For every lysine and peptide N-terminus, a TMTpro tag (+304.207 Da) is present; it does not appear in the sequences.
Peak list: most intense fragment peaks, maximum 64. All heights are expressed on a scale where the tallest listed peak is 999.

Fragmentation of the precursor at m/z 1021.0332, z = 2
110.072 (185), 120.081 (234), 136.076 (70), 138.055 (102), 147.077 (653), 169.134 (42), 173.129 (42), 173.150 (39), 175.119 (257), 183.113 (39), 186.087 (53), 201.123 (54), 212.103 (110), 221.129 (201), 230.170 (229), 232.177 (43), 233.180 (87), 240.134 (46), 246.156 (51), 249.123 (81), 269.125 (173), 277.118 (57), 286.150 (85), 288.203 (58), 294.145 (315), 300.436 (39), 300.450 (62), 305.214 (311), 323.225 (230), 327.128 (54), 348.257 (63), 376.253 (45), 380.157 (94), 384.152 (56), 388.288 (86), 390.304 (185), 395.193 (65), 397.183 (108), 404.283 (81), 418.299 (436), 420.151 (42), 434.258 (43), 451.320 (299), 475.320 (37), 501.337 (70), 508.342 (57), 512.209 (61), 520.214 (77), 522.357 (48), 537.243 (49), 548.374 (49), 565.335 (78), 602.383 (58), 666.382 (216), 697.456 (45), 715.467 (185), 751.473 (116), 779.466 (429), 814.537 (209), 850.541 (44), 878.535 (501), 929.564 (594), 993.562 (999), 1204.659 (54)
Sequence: IM[Oxidation]TLVDPNGQGTVTFQ
Confidence in the match: near certain
Molecular formula: C83[13C]7H146N20[15N]2O29S
Monoisotopic mass: 2040.0522 Da
Mass error: -0.2 ppm
Intensity explained: 71%
Bond coverage: 10 of 15
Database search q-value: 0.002
Species: Homo sapiens
Measured neutral mass: 2040.052 Da
Assignments:
- 147.077: y1
- 294.145: y2
- 395.193: y3
- 418.299: b1
- 565.335: b2
- 666.382: b3
- 779.466: b4
- 878.535: b5
- 993.562: b6
- 1204.659: b8
- 277.118: y2-NH3
- 501.337: b2-CH4SO
- 602.383: b3-CH4SO
- 715.467: b4-CH4SO
- 814.537: b5-CH4SO
- 929.564: b6-CH4SO
- 390.304: a1
- 751.473: a4
- 850.541: a5
- 173.129: internal-TV-CO
- 183.113: internal-TV-H2O
- 186.087: internal-GQ
- 201.123: internal-TV
- 212.103: internal-PN
- 221.129: internal-TF-CO
- 249.123: internal-TF
- 269.125: internal-PNG
- 327.128: internal-DPN
- 384.152: internal-DPNG
- 397.183: internal-PNGQ
- 120.081: immonium F
- 305.214: intact tag

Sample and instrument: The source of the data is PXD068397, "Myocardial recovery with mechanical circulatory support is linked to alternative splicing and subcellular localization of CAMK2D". Taxonomy: Homo sapiens. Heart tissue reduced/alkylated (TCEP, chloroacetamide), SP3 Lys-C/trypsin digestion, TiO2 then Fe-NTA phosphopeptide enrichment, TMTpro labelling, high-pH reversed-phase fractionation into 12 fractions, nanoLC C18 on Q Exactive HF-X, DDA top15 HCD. Protease: trypsin. Instrument | Q Exactive HF-X. Note that fragments of known charge are reported as if singly charged.